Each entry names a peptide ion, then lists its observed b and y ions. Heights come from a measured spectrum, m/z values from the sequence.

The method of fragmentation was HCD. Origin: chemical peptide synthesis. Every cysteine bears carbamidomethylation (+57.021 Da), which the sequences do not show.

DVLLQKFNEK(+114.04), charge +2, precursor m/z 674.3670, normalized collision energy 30
Masse 215.1026 Int. 100 = b2
Masse 261.1557 Int. 47 = y1
Masse 328.1867 Int. 89 = b3
Masse 390.1983 Int. 9 = y2
Masse 441.2708 Int. 19 = b4
Masse 454.2352 Int. 3 = y6^2
Masse 504.2412 Int. 13 = y3
Masse 510.7773 Int. 12 = y7^2
Masse 567.3193 Int. 18 = y8^2
Masse 569.3293 Int. 6 = b5
Masse 616.8535 Int. 2 = y9^2
Masse 651.3097 Int. 16 = y4
Masse 779.4046 Int. 48 = y5
Masse 844.4927 Int. 9 = b7
Masse 907.4632 Int. 49 = y6
Masse 958.5356 Int. 10 = b8
Masse 1020.5472 Int. 67 = y7
Masse 1087.5782 Int. 14 = b9
Masse 1133.6313 Int. 29 = y8

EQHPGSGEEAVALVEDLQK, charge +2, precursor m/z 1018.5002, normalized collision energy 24
Masse 147.1128 Int. 4 = y1
Masse 275.1714 Int. 13 = y2
Masse 388.2554 Int. 13 = y3
Masse 395.1674 Int. 100 = b3
Masse 503.2824 Int. 14 = y4
Masse 549.2416 Int. 4 = b5
Masse 596.7651 Int. 4 = b12^2
Masse 632.3250 Int. 23 = y5
Masse 636.2736 Int. 5 = b6
Masse 653.3071 Int. 4 = b13^2
Masse 702.8413 Int. 3 = b14^2
Masse 731.3934 Int. 16 = y6
Masse 821.4202 Int. 57 = y16^2
Masse 822.3376 Int. 7 = b8
Masse 824.8761 Int. 12 = b16^2
Masse 844.4775 Int. 11 = y7
Masse 889.9496 Int. 87 = y17^2
Masse 915.5146 Int. 16 = y8
Masse 945.4474 Int. 17 = b18^2
Masse 951.3802 Int. 9 = b9
Masse 953.9789 Int. 10 = y18^2
Masse 1014.5830 Int. 6 = y9
Masse 1022.4174 Int. 4 = b10
Masse 1085.6201 Int. 7 = y10
Masse 1121.4858 Int. 18 = b11
Masse 1192.5229 Int. 10 = b12
Masse 1214.6627 Int. 8 = y11
Masse 1305.6069 Int. 13 = b13
Masse 1400.7268 Int. 7 = y13
Masse 1404.6754 Int. 12 = b14
Masse 1487.7588 Int. 4 = y14
Masse 1533.7180 Int. 6 = b15
Masse 1544.7803 Int. 9 = y15
Masse 1641.8330 Int. 93 = y16
Masse 1648.7449 Int. 14 = b16
Masse 1761.8290 Int. 6 = b17
Masse 1889.8876 Int. 3 = b18

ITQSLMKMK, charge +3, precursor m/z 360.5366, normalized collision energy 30
Masse 147.1128 Int. 47 = y1
Masse 215.1390 Int. 15 = b2
Masse 278.1533 Int. 46 = y2
Masse 325.6900 Int. 4 = y5^2
Masse 369.2061 Int. 5 = y6^2
Masse 406.2483 Int. 37 = y3
Masse 430.2296 Int. 4 = b4
Masse 433.2354 Int. 3 = y7^2
Masse 483.7592 Int. 13 = y8^2
Masse 537.2888 Int. 46 = y4
Masse 650.3728 Int. 22 = y5
Masse 737.4048 Int. 100 = y6
Masse 865.4634 Int. 3 = y7

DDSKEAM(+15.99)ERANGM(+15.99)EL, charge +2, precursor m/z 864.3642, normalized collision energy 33
Masse 132.1019 Int. 6 = y1
Masse 231.0612 Int. 52 = b2
Masse 261.1445 Int. 18 = y2
Masse 318.0932 Int. 18 = b3
Masse 408.1799 Int. 18 = y3
Masse 446.1881 Int. 25 = b4
Masse 465.2014 Int. 10 = y4
Masse 575.2308 Int. 100 = b5
Masse 579.2443 Int. 5 = y5
Masse 632.2672 Int. 23 = b11^2
Masse 646.2679 Int. 43 = b6
Masse 650.2814 Int. 6 = y6
Masse 660.7779 Int. 24 = b12^2
Masse 705.8212 Int. 33 = y12^2
Masse 734.2956 Int. 25 = b13^2
Masse 749.3372 Int. 88 = y13^2
Masse 798.8169 Int. 45 = b14^2
Masse 806.3825 Int. 25 = y7
Masse 806.8507 Int. 23 = y14^2
Masse 935.4251 Int. 29 = y8
Masse 1078.4470 Int. 9 = b9
Masse 1082.4604 Int. 24 = y9
Masse 1149.4841 Int. 7 = b10
Masse 1153.4977 Int. 49 = y10
Masse 1263.5270 Int. 11 = b11
Masse 1282.5402 Int. 36 = y11

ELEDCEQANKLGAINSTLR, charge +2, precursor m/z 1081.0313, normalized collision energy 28
Masse 175.1190 Int. 19 = y1
Masse 288.2030 Int. 4 = y2
Masse 389.2507 Int. 7 = y3
Masse 476.2827 Int. 12 = y4
Masse 590.3256 Int. 29 = y5
Masse 647.2341 Int. 3 = b5
Masse 693.3966 Int. 9 = y13^2
Masse 703.4097 Int. 23 = y6
Masse 757.9179 Int. 9 = y14^2
Masse 774.4468 Int. 15 = y7
Masse 776.2767 Int. 9 = b6
Masse 831.4683 Int. 97 = y8
Masse 837.9332 Int. 100 = y15^2
Masse 895.4467 Int. 43 = y16^2
Masse 904.3353 Int. 14 = b7
Masse 944.5524 Int. 73 = y9
Masse 959.9680 Int. 31 = y17^2
Masse 975.3724 Int. 13 = b8
Masse 993.9755 Int. 2 = b18^2
Masse 1016.5100 Int. 23 = y18^2
Masse 1089.4153 Int. 7 = b9
Masse 1186.6902 Int. 29 = y11
Masse 1217.5103 Int. 11 = b10
Masse 1257.7274 Int. 33 = y12
Masse 1330.5944 Int. 29 = b11
Masse 1385.7859 Int. 19 = y13
Masse 1387.6158 Int. 7 = b12
Masse 1458.6530 Int. 4 = b13
Masse 1514.8285 Int. 6 = y14
Masse 1571.7369 Int. 7 = b14

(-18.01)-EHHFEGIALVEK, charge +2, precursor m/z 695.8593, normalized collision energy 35
Masse 147.1128 Int. 42 = y1
Masse 249.0982 Int. 27 = b2
Masse 276.1554 Int. 48 = y2
Masse 360.1484 Int. 3 = b6^2
Masse 375.2238 Int. 36 = y3
Masse 386.1571 Int. 96 = b3
Masse 416.6905 Int. 6 = b7^2
Masse 452.2090 Int. 15 = b8^2
Masse 488.3079 Int. 15 = y4
Masse 533.2255 Int. 34 = b4
Masse 559.3450 Int. 15 = y5
Masse 571.8138 Int. 29 = y10^2
Masse 662.2681 Int. 36 = b5
Masse 672.4291 Int. 3 = y6
Masse 719.2896 Int. 48 = b6
Masse 729.4505 Int. 20 = y7
Masse 832.3737 Int. 57 = b7
Masse 858.4931 Int. 21 = y8
Masse 903.4108 Int. 100 = b8
Masse 1005.5615 Int. 31 = y9
Masse 1016.4948 Int. 35 = b9
Masse 1115.5632 Int. 7 = b10
Masse 1142.6205 Int. 7 = y10
Masse 1244.6058 Int. 3 = b11

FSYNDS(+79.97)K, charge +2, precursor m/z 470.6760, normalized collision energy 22
Masse 147.1128 Int. 10 = y1
Masse 235.1077 Int. 81 = b2
Masse 314.1112 Int. 7 = y2
Masse 353.6258 Int. 5 = y5^2
Masse 398.1711 Int. 3 = b3
Masse 429.1381 Int. 4 = y3
Masse 512.2140 Int. 3 = b4
Masse 543.1810 Int. 20 = y4
Masse 627.2409 Int. 5 = b5
Masse 706.2444 Int. 100 = y5
Masse 793.2764 Int. 76 = y6

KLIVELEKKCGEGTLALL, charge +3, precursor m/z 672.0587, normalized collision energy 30
Masse 132.1019 Int. 29 = y1
Masse 242.1863 Int. 7 = b2
Masse 245.1860 Int. 37 = y2
Masse 316.2231 Int. 2 = y3
Masse 355.2704 Int. 15 = b3
Masse 454.3388 Int. 11 = b4
Masse 583.3813 Int. 12 = b5
Masse 595.3341 Int. 2 = y11^2
Masse 621.3679 Int. 1 = b10^2
Masse 696.4655 Int. 11 = b6
Masse 714.4000 Int. 5 = b12^2
Masse 742.9107 Int. 4 = b13^2
Masse 793.4346 Int. 13 = b14^2
Masse 825.5081 Int. 9 = b7
Masse 830.4529 Int. 2 = y15^2
Masse 849.9766 Int. 24 = b15^2
Masse 885.4951 Int. 100 = b16^2
Masse 886.9949 Int. 5 = y16^2
Masse 942.0372 Int. 26 = b17^2
Masse 943.5370 Int. 3 = y17^2
Masse 953.6030 Int. 3 = b8

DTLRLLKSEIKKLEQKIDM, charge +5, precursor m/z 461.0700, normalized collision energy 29
Masse 150.0583 Int. 68 = y1
Masse 217.0819 Int. 26 = b2
Masse 243.6372 Int. 6 = b4^2
Masse 265.0853 Int. 9 = y2
Masse 415.9127 Int. 100 = y10^3
Masse 486.2671 Int. 12 = b4
Masse 487.9376 Int. 15 = y12^3
Masse 502.7759 Int. 9 = y8^2
Masse 528.8060 Int. 41 = b9^2
Masse 530.6359 Int. 18 = y13^3
Masse 566.8234 Int. 21 = y9^2
Masse 599.3511 Int. 18 = b5
Masse 606.0253 Int. 9 = y15^3
Masse 642.0579 Int. 9 = b16^3
Masse 712.4352 Int. 18 = b6
Masse 731.4027 Int. 12 = y12^2

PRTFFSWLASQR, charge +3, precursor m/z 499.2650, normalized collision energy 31
Masse 175.1190 Int. 8 = y1
Masse 254.1611 Int. 2 = b2
Masse 287.6690 Int. 2 = y5^2
Masse 303.1775 Int. 4 = y2
Masse 368.6925 Int. 4 = b6^2
Masse 390.2096 Int. 28 = y3
Masse 461.2467 Int. 100 = y4
Masse 461.7321 Int. 3 = b7^2
Masse 502.2773 Int. 7 = b4
Masse 574.3307 Int. 51 = y5
Masse 649.3456 Int. 14 = b5
Masse 736.3777 Int. 33 = b6
Masse 760.4100 Int. 10 = y6
Masse 847.4421 Int. 4 = y7
Masse 922.4570 Int. 31 = b7
Masse 1035.5410 Int. 2 = b8

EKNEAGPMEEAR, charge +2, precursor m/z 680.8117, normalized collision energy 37
Masse 175.1190 Int. 19 = y1
Masse 246.1561 Int. 32 = y2
Masse 258.1448 Int. 7 = b2
Masse 366.6709 Int. 3 = y6^2
Masse 372.1878 Int. 12 = b3
Masse 375.1987 Int. 13 = y3
Masse 501.2303 Int. 2 = b4
Masse 504.2412 Int. 6 = y4
Masse 572.2675 Int. 2 = b5
Masse 616.2904 Int. 4 = y11^2
Masse 635.2817 Int. 5 = y5
Masse 732.3345 Int. 37 = y6
Masse 789.3560 Int. 100 = y7
Masse 860.3931 Int. 76 = y8
Masse 989.4357 Int. 38 = y9
Masse 1103.4786 Int. 65 = y10
Masse 1115.4674 Int. 2 = b10

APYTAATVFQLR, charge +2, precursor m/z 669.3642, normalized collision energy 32
Masse 169.0972 Int. 52 = b2
Masse 175.1190 Int. 9 = y1
Masse 288.2030 Int. 5 = y2
Masse 332.1605 Int. 16 = b3
Masse 416.2616 Int. 7 = y3
Masse 433.2082 Int. 23 = b4
Masse 504.2453 Int. 14 = b5
Masse 563.3300 Int. 27 = y4
Masse 575.2824 Int. 4 = b6
Masse 633.8457 Int. 13 = y11^2
Masse 662.3984 Int. 23 = y5
Masse 676.3301 Int. 1 = b7
Masse 763.4461 Int. 59 = y6
Masse 834.4832 Int. 91 = y7
Masse 905.5203 Int. 85 = y8
Masse 1006.5680 Int. 100 = y9
Masse 1169.6313 Int. 55 = y10
Masse 1266.6841 Int. 2 = y11

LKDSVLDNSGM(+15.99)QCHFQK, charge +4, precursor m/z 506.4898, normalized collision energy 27
Masse 147.1128 Int. 11 = y1
Masse 187.1044 Int. 2 = y4^3
Masse 242.1863 Int. 9 = b2
Masse 272.1605 Int. 4 = b5^2
Masse 275.1714 Int. 7 = y2
Masse 328.7025 Int. 5 = b6^2
Masse 357.2133 Int. 7 = b3
Masse 380.1638 Int. 4 = y9^3
Masse 386.2160 Int. 14 = b7^2
Masse 418.1781 Int. 3 = y10^3
Masse 422.2398 Int. 12 = y3
Masse 424.1976 Int. 2 = y6^2
Masse 443.2375 Int. 2 = b8^2
Masse 444.2453 Int. 5 = b4
Masse 456.5204 Int. 2 = y11^3
Masse 486.7535 Int. 4 = b9^2
Masse 494.2151 Int. 14 = y12^3
Masse 497.7153 Int. 8 = y7^2
Masse 526.2260 Int. 52 = y8^2
Masse 543.3137 Int. 78 = b5
Masse 559.2987 Int. 7 = y4
Masse 569.7421 Int. 67 = y9^2
Masse 626.2820 Int. 2 = b16^3
Masse 626.7635 Int. 69 = y10^2
Masse 637.2892 Int. 8 = y16^3
Masse 656.3978 Int. 11 = b6
Masse 684.2770 Int. 100 = y11^2
Masse 719.3293 Int. 9 = y5
Masse 740.8190 Int. 18 = y12^2
Masse 771.4247 Int. 11 = b7
Masse 847.3879 Int. 5 = y6
Masse 885.4677 Int. 3 = b8
Masse 1051.4448 Int. 4 = y8